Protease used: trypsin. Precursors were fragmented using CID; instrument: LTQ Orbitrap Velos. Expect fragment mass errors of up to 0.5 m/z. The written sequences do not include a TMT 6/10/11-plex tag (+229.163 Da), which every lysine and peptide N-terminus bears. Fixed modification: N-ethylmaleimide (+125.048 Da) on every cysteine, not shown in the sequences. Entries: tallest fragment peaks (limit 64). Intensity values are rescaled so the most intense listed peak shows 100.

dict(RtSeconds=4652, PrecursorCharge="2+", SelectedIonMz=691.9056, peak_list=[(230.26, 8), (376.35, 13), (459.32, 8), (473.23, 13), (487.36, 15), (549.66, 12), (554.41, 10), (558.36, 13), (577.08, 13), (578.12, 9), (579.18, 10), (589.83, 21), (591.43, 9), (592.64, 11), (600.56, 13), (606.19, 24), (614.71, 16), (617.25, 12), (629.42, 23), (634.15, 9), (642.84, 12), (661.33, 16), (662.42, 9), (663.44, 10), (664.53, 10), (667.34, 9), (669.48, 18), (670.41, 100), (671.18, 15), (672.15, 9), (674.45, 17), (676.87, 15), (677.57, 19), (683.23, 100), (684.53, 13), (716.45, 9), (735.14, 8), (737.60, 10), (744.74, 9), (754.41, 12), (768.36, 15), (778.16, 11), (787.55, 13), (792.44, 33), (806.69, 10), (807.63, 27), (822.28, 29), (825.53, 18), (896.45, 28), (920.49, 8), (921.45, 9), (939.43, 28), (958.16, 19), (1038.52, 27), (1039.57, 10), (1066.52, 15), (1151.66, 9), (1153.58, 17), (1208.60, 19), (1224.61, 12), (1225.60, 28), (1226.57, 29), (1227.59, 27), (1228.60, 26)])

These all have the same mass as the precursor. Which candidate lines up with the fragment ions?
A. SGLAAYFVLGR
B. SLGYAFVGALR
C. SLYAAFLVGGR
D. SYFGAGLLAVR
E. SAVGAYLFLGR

A

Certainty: confident
Matched peaks: [(459.32, "a3"), (487.36, "b3"), (558.36, "b4"), (591.43, "y5"), (629.42, "b5"), (683.23, "prec-H2O++"), (754.41, "y6"), (792.44, "b6"), (825.53, "y7"), (896.45, "y8"), (921.45, "b7-H2O"), (939.43, "b7"), (1038.52, "b8"), (1039.57, "b8 isotope"), (1066.52, "y10"), (1151.66, "b9"), (1208.60, "b10")]